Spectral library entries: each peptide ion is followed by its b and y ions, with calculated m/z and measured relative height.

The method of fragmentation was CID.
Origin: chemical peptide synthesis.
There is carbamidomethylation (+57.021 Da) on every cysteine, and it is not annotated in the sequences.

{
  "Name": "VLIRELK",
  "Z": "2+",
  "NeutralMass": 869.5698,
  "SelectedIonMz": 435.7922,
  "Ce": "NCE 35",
  "peakList": [[147.113, 10, "y1"], [213.160, 8, "b2"], [241.676, 3, "b4²⁺"], [260.197, 51, "y2"], [306.197, 7, "b5²⁺"], [326.244, 3, "b3"], [329.716, 3, "y5²⁺"], [362.739, 1, "b6²⁺"], [386.258, 25, "y6²⁺"], [389.239, 6, "y3"], [482.345, 3, "b4"], [545.341, 6, "y4"], [611.388, 100, "b5"], [658.425, 39, "y5"], [724.472, 31, "b6"], [771.509, 4, "y6"]]
}

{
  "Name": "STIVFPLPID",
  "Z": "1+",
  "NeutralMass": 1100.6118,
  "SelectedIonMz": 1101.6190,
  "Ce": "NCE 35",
  "peakList": [[344.182, 21, "y3"], [401.239, 1, "b4"], [457.266, 6, "y4"], [548.308, 7, "b5"], [554.318, 100, "y5"], [645.361, 8, "b6"], [701.387, 75, "y6"], [758.445, 64, "b7"], [800.455, 19, "y7"], [855.497, 6, "b8"], [913.539, 6, "y8"], [968.582, 88, "b9"], [1014.587, 2, "y9"]]
}

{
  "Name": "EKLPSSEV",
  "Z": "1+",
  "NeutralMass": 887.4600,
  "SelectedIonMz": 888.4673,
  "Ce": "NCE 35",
  "peakList": [[334.161, 2, "y3"], [371.229, 4, "b3"], [421.193, 2, "y4"], [468.282, 1, "b4"], [518.246, 100, "y5"], [555.314, 2, "b5"], [631.330, 33, "y6"], [642.346, 7, "b6"], [759.425, 3, "y7"], [771.388, 17, "b7"]]
}

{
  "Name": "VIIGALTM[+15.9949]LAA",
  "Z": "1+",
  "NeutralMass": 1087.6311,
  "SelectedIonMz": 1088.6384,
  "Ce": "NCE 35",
  "peakList": [[522.259, 3, "y5"], [567.386, 3, "b6"], [635.343, 2, "y6"], [668.434, 4, "b7"], [763.402, 5, "y8"], [815.470, 31, "b8"], [876.486, 9, "y9"], [928.554, 70, "b9"], [999.591, 100, "b10"]]
}

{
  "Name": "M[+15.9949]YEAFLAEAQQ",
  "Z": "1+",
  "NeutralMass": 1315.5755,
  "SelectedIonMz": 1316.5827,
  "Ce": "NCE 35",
  "peakList": [[511.186, 5, "b4"], [546.252, 1, "y5"], [658.254, 5, "b5"], [659.336, 5, "y6"], [771.338, 13, "b6"], [806.404, 7, "y7"], [842.375, 33, "b7"], [877.441, 3, "y8"], [971.418, 56, "b8"], [1006.484, 2, "y9"], [1042.455, 100, "b9"], [1170.514, 78, "b10"]]
}

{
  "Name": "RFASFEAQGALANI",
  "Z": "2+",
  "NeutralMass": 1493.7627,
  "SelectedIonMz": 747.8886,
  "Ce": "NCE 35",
  "peakList": [[246.145, 8, "y2"], [304.177, 1, "b2"], [317.182, 8, "y3"], [375.214, 4, "b3"], [430.266, 9, "y4"], [462.246, 4, "b4"], [469.230, 2, "b8²⁺"], [497.741, 2, "b9²⁺"], [501.303, 4, "y5"], [533.259, 16, "b10²⁺"], [558.325, 10, "y6"], [589.801, 24, "b11²⁺"], [609.314, 11, "b5"], [625.320, 33, "b12²⁺"], [682.341, 100, "b13²⁺"], [686.383, 13, "y7"], [738.357, 21, "b6"], [757.420, 6, "y8"], [809.394, 18, "b7"], [886.463, 10, "y9"], [937.453, 37, "b8"], [994.474, 8, "b9"], [1033.531, 4, "y10"], [1065.511, 42, "b10"], [1120.563, 3, "y11"], [1178.595, 33, "b11"], [1191.600, 2, "y12"], [1249.632, 45, "b12"]]
}

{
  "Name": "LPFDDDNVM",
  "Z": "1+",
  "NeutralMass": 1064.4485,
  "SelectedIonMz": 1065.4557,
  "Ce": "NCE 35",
  "peakList": [[358.213, 2, "b3"], [473.239, 11, "b4"], [478.197, 1, "y4"], [588.266, 11, "b5"], [593.224, 2, "y5"], [703.293, 23, "b6"], [708.250, 4, "y6"], [817.336, 16, "b7"], [855.319, 6, "y7"], [916.405, 100, "b8"], [952.372, 15, "y8"]]
}

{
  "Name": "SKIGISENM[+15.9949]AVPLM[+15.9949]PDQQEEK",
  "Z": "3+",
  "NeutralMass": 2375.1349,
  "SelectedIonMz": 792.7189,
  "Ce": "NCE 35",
  "peakList": [[358.203, 3, "b7²⁺"], [386.240, 1, "b4"], [437.201, 2, "y7²⁺"], [499.324, 5, "b5"], [510.719, 2, "y8²⁺"], [524.261, 2, "b10²⁺"], [573.795, 13, "b11²⁺"], [586.356, 1, "b6"], [615.787, 100, "y10²⁺"], [622.321, 1, "b12²⁺"], [661.315, 1, "y5"], [665.321, 4, "y11²⁺"], [678.863, 4, "b13²⁺"], [700.840, 2, "y12²⁺"], [715.398, 1, "b7"], [752.381, 21, "b14²⁺"], [774.358, 7, "y13²⁺"], [776.342, 2, "y6"], [873.395, 33, "y7"], [976.477, 1, "b9"], [986.479, 1, "b18²⁺"], [1020.430, 8, "y8"], [1047.514, 3, "b10"], [1081.011, 2, "y19²⁺"], [1115.522, 2, "b20²⁺"], [1133.514, 2, "y9"], [1146.582, 46, "b11"], [1230.567, 52, "y10"], [1503.755, 2, "b14"]]
}

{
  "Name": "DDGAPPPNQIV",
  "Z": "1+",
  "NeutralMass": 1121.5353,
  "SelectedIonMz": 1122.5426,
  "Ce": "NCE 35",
  "peakList": [[570.325, 1, "y5"], [667.377, 7, "y6"], [764.430, 100, "y7"], [835.467, 1, "y8"], [892.489, 5, "y9"], [1005.464, 12, "b10"]]
}